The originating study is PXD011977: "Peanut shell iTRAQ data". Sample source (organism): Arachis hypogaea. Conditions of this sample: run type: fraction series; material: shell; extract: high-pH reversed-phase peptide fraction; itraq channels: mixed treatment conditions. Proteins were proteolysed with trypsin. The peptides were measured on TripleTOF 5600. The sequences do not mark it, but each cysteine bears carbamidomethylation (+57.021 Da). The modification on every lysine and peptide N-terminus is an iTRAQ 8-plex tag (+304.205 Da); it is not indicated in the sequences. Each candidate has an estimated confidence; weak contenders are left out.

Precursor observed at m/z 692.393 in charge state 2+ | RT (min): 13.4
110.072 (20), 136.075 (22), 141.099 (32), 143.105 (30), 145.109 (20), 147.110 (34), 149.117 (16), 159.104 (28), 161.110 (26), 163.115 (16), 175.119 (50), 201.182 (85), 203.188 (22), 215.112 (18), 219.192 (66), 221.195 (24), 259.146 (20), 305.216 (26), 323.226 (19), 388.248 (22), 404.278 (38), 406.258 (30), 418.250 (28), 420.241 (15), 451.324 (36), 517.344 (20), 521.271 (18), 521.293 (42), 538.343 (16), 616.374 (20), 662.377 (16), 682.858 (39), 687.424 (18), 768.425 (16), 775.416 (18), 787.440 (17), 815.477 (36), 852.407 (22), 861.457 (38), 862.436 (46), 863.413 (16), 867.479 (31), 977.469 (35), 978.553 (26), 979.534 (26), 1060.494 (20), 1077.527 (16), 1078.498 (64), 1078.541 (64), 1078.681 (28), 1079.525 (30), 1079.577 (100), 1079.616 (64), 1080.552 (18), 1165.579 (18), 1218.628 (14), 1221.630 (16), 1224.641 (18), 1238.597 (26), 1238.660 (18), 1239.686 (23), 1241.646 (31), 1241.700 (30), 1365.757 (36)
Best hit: TYQAVVAATR - highly likely, 90%
Modifications: only the fixed ones
Elemental formula: C54[13C]7H102N17[15N]O18
Share of listed intensity explained: 15%
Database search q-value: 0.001
Observed mass: 1382.771 Da
Residues whose order the peaks leave open: V6-T9
Labelled peaks: y1 = 175.119; y6 = 616.374; y7 = 687.424; y8 = 815.477; y9 = 978.553; b1 = 406.258; b4 = 768.425; b5 = 867.479; imm(Y) = 136.075; whole tag = 305.216